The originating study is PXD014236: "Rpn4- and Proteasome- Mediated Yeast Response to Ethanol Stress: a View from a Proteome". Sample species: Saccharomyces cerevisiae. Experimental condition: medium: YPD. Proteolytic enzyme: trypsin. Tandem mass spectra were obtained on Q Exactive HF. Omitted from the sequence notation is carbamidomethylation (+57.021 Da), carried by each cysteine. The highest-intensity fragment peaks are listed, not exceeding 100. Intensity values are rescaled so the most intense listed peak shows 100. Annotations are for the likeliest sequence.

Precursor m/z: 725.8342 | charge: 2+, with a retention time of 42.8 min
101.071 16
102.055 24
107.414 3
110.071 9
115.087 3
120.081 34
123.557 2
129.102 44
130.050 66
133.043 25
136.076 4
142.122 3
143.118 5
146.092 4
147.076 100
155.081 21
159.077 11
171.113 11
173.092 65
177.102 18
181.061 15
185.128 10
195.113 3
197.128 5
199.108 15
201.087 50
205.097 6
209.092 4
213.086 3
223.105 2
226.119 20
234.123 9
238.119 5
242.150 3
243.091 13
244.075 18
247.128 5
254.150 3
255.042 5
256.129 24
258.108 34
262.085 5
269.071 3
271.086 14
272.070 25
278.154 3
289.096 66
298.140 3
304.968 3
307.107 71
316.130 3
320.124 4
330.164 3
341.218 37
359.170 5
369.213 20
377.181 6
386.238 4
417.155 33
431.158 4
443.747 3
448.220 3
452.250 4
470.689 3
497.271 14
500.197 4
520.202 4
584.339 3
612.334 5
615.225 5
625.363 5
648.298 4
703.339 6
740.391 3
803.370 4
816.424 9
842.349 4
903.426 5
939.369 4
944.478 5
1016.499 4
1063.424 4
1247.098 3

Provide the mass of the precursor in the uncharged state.
1449.654 Da = 2 × (m/z − 1.00728).

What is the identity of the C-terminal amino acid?
Glutamine [Q].

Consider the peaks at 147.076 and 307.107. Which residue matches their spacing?
The interval measures 160.031 and matches cysteine (C) with carbamidomethylation, residue mass 160.031.

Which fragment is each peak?
y1 +Q 147.076, y2 +C 307.107, y7 803.370, b2 +AE 201.087, b3 +G 258.108, b5 +FD 520.202, b6 +K 648.298, b9 +PTG 903.426, b10 +I 1016.499, y1-17 130.050, y2-18 289.096, y3-18 417.155, a2 173.092, PTG-18 internal 238.119, PTG internal 256.129, GFD internal 320.124, PTGI internal 369.213, GFDK internal 448.220, PTGIQ internal 497.271, imm. Q 101.071, imm. E 102.055, imm. F 120.081, imm. C(cam) 133.043

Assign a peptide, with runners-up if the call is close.
AEGFDKPTGIQCQ (high)

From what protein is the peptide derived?
ATP-dependent RNA helicase DBP2 (DBP2, P24783), residues 130 to 142.

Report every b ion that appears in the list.
b2, b3, b5, b6, b9 and b10.

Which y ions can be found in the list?
y1, y2 and y7.